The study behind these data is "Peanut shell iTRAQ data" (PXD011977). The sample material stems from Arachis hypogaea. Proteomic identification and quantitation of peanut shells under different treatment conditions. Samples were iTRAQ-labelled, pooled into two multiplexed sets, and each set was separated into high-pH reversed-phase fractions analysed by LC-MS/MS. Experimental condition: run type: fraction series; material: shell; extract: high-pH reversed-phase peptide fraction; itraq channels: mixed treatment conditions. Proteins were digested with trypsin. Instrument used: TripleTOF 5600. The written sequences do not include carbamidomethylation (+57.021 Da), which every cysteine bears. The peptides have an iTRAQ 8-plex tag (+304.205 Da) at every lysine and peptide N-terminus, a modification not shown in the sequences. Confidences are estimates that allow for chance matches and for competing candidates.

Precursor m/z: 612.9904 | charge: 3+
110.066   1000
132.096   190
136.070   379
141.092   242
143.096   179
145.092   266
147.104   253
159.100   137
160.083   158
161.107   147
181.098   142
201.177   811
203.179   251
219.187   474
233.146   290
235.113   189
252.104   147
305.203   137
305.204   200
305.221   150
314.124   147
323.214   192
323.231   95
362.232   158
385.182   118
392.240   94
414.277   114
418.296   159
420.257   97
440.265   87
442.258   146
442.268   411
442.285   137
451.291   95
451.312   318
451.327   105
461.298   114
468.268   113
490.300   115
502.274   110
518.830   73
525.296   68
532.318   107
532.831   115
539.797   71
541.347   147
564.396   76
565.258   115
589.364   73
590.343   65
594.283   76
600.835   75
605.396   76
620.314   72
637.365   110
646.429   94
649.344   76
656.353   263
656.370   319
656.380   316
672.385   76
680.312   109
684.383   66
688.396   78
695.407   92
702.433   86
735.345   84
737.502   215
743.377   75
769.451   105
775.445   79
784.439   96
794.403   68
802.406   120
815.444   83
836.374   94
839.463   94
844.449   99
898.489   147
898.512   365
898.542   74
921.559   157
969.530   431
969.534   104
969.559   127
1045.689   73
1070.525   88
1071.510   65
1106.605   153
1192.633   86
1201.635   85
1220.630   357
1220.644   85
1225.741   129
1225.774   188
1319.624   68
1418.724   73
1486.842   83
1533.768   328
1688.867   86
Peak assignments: 233.15 y2; 442.27 b1; 541.35 b2; 656.37 b3; 769.45 b4; 898.49 b5; 969.53 b6; 1106.61 b7; 1220.63 b8; 1418.72 b10; 1533.77 b11; 794.40 b12-NH3++; 414.28 a1; 1192.63 a8
Putative peptide: HVDIEAHNPTDATL
ID confidence: 99%
Alternatives: none in contention
Elemental formula: C72[13C]7H125N22[15N]O27
Monoisotopic mass: 1835.9320 Da
Precursor error: +9.4 ppm
Observed mass: 1835.949 Da
Order not fixed by the main ion series: P9-T10, T13-L14